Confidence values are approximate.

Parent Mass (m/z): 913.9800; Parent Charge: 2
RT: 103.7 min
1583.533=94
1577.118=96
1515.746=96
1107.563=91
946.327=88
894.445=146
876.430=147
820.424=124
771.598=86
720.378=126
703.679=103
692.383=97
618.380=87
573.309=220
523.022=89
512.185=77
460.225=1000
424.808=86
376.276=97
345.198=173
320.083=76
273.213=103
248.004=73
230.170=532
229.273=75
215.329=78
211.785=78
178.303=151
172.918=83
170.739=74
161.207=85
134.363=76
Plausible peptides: {"(tmt)-DDIFSSLEEEGK(tmt)": 0.99}
PTMs: a TMT 6/10/11-plex tag on the N-terminus and a TMT 6/10/11-plex tag on K12
Elemental formula: C74[13C]8H129N15[15N]2O29
Theoretical neutral mass: 1825.9351 Da
Mass error: +5.6 ppm
Intensity explained: 58%
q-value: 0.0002
Species: Mus musculus
Fragment assignments: 376.276 y1, 820.424 y5, 345.198 b1, 460.225 b2, 573.309 b3, 720.378 b4, 894.445 b6, 876.430 b6-H2O, 692.383 a4, 230.170 cleaved tag

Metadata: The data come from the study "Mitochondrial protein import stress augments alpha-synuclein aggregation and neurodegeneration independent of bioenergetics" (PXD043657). The origin of the sample is Mus musculus. Sample details: material: spinal cord, Triton X-100 insoluble fraction; extract: 0.5% Triton X-100 insoluble fraction. The enzyme used for digestion was trypsin. Instrument = Orbitrap Fusion Lumos.